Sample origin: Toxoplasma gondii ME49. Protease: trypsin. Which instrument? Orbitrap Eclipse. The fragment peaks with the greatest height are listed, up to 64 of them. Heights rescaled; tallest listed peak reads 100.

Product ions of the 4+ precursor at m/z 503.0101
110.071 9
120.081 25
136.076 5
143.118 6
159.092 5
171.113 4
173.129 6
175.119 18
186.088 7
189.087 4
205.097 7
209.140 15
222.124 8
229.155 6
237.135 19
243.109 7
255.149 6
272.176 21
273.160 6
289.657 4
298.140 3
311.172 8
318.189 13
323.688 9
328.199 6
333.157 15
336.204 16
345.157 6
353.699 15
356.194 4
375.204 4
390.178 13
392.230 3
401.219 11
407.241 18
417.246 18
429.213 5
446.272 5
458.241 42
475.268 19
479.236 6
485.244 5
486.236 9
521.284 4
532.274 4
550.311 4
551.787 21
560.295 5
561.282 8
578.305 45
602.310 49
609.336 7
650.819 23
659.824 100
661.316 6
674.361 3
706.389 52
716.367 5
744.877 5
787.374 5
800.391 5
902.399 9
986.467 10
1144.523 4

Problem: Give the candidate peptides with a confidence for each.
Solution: {"HVVANGLDTVWREDLER": 0.99}

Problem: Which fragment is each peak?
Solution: y_1 175.12; y_3 417.25; y_4 532.27; y_5 661.32; y_8++ 551.79; y_9++ 602.31; y_10++ 659.82; y_11++ 716.37; y_12++ 744.88; b_2 237.14; b_3 336.20; b_4 407.24; b_5 521.28; b_6 578.31; b_6++ 289.66; y_6-NH3 800.39; y_7-NH3 986.47; y_10-H2O++ 650.82; b_6-H2O 560.30; b_6-NH3 561.28; b_7-NH3 674.36; a_2 209.14; a_6 550.31; int. VA-CO 143.12; int. VA 171.11; int. AN 186.09; int. ANG 243.11; int. ANGL 356.19; immonium H 110.07; immonium W 159.09